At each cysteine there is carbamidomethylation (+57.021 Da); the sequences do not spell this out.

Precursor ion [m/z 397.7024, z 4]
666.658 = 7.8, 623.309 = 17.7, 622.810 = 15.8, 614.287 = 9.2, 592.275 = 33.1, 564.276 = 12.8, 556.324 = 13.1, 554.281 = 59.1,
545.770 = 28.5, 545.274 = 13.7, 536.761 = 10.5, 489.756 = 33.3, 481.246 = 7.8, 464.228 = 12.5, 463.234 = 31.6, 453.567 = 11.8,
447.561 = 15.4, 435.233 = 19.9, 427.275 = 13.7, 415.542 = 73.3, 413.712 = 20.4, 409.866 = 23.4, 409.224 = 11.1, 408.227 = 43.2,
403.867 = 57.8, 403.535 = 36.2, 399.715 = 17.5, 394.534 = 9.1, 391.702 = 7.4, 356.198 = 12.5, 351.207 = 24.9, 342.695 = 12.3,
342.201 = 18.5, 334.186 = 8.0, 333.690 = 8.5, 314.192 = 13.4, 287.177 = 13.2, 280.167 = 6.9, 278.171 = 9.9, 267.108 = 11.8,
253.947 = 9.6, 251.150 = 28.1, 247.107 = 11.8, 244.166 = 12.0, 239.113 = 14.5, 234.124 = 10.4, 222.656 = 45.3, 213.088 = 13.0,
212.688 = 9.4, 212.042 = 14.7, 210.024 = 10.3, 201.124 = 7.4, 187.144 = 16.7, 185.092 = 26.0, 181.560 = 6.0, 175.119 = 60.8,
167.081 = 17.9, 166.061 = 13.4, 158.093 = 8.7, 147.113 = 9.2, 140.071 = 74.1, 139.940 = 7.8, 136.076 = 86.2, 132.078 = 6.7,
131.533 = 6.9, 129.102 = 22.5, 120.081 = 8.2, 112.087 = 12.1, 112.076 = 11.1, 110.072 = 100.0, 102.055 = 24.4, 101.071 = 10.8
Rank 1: ETLHEYNQELRR
Probability correct: 99%
Lower-ranked matches: -
Mods: none | Monoisotopic mass: 1586.7801 Da | Error: +0.2 ppm | Bond coverage: 8 of 11
Peak annotations:
101.07,Q immonium
102.06,a1
110.07,H immonium
112.09,R-NH3 immonium
136.08,Y immonium
158.09,y1-NH3
175.12,y1
213.09,b2-H2O
222.66,y3++
239.11,int HE-CO
251.15,int LH
267.11,int HE
278.17,y4-H2O++
287.18,y4++
314.19,y2-NH3
342.20,y5-H2O++
342.70,y5-NH3++
351.21,y5++
399.72,y6-NH3++
408.23,y6++
415.54,y9+++
427.28,y3-NH3
463.23,b4-H2O
481.25,b4
489.76,y7++
545.27,y8-H2O++
545.77,y8-NH3++
554.28,y8++
556.32,y4-NH3
592.28,b5-H2O
622.81,y9++
623.31,y9++ isotope

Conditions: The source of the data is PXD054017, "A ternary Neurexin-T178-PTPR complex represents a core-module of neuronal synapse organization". Organisms in this study: Mus musculus and Rattus norvegicus. Multi-epitope affinity purifications with many antibodies against synaptic proteins, using solubilized mouse brain membranes, were analysed by label-free MS to map trans-synaptic protein networks; IgG and target-knockout APs serve as negative controls. Knockdown of the tetraspanin T178B in cultured neurons tested its role in the Neurexin-T178-PTPR core module. Digest: trypsin.